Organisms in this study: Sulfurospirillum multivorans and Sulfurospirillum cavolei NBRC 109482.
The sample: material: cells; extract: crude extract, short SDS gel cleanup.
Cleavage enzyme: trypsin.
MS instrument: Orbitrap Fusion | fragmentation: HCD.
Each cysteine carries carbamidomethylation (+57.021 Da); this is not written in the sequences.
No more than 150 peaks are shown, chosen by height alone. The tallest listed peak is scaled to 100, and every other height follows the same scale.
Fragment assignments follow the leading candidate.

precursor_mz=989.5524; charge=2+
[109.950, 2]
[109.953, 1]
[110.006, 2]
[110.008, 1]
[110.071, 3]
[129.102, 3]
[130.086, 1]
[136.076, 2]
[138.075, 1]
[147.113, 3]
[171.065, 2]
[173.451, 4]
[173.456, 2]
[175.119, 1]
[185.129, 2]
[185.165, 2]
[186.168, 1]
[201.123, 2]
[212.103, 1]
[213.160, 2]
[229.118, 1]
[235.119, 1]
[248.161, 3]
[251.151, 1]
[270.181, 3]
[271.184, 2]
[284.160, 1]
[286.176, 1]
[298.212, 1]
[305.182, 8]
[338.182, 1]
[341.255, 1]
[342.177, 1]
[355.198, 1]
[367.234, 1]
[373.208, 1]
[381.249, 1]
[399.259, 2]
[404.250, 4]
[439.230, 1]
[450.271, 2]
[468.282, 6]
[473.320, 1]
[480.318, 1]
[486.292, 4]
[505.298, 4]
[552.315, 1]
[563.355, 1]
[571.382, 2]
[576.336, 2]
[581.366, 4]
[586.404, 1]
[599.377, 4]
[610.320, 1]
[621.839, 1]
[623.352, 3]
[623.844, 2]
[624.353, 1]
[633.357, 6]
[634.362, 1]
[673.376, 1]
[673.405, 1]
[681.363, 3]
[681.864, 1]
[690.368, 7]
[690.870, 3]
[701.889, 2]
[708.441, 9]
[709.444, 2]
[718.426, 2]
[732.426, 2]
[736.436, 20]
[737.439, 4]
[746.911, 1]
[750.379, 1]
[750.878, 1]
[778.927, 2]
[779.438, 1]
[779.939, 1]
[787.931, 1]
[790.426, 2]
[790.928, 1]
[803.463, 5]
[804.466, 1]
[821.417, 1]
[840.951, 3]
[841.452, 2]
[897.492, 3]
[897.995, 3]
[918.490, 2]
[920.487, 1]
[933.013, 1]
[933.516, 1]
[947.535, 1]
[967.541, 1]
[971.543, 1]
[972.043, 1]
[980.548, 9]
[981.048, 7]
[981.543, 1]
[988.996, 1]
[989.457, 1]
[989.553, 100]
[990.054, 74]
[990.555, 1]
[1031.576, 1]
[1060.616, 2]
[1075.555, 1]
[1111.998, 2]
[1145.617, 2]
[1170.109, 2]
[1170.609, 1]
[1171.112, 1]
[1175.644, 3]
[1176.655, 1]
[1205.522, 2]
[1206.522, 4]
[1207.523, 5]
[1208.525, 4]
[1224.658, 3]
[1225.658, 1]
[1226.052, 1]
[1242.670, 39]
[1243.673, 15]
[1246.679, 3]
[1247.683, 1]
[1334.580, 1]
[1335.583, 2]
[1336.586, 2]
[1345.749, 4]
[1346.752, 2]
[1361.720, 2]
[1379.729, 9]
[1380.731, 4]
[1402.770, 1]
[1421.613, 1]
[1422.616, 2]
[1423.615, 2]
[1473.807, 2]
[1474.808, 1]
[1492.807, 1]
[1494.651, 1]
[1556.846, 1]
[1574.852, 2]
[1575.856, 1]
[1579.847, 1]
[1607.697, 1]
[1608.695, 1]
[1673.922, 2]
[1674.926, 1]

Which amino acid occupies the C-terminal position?
K, that is, lysine.

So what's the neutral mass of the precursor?
The neutral mass is 1977.090 Da, from (m/z − 1.00728) × 2.

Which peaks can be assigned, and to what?
110.071 is imm(H); 129.102 is y1-H2O; 130.086 is y1-NH3; 147.113 is y1; 185.129 is b2; 201.123 is int(SL); 212.103 is int(PN); 229.118 is int(ID); 235.119 is int(HP); 248.161 is y2; 251.151 is int(LH); 286.176 is int(ALT); 298.212 is b3; 305.182 is y3; 338.182 is int(SLH); 373.208 is int(ALTS); 381.249 is b4-H2O; 399.259 is b4; 404.250 is y4; 439.230 is int(TSLH); 468.282 is b5-H2O; 486.292 is b5; 505.298 is y5; 571.382 is a6; 576.336 is y6; 581.366 is b6-H2O; 599.377 is b6; 610.320 is int(PNIDAV); 621.839 is y13++; 623.844 is b12++; 633.357 is y7; 634.362 is y7 13C; 673.376 is b13++; 681.363 is y14-H2O++; 681.864 is y14-H2O++ 13C; 690.368 is y14++; 690.870 is y14++ 13C; 701.889 is b14++; 708.441 is a7; 709.444 is a7 13C; 718.426 is b7-H2O; 732.426 is y8; 736.436 is b7; 737.439 is b7 13C; 746.911 is y15++; 778.927 is b16-H2O++; 787.931 is b16++; 790.426 is y16++; 790.928 is y16++ 13C; 803.463 is y9; 804.466 is y9 13C; 840.951 is y17++; 841.452 is y17++ 13C; 897.492 is y18++; 897.995 is y18++ 13C; 918.490 is y10; 933.013 is y19++; 933.516 is y19++ 13C; 947.535 is b9; 980.548 is precursor-H2O++; 981.048 is precursor-H2O++ 13C; 981.543 is precursor-H2O++ 13C2; 989.553 is precursor++; 990.054 is precursor++ 13C; 990.555 is precursor++ 13C2; 1031.576 is y11; 1060.616 is b10; 1145.617 is y12; 1175.644 is b11; 1176.655 is b11 13C; 1224.658 is y13-H2O; 1225.658 is y13-H2O 13C; 1242.670 is y13; 1243.673 is y13 13C; 1246.679 is b12; 1247.683 is b12 13C; 1345.749 is b13; 1346.752 is b13 13C; 1361.720 is y14-H2O; 1379.729 is y14; 1380.731 is y14 13C; 1402.770 is b14; 1473.807 is b15; 1474.808 is b15 13C; 1492.807 is y15; 1556.846 is b16-H2O; 1574.852 is b16; 1575.856 is b16 13C; 1579.847 is y16; 1673.922 is b17; 1674.926 is b17 13C

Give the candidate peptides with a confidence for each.
IALTSLHPNIDAVGATVGTK (confidence 99%)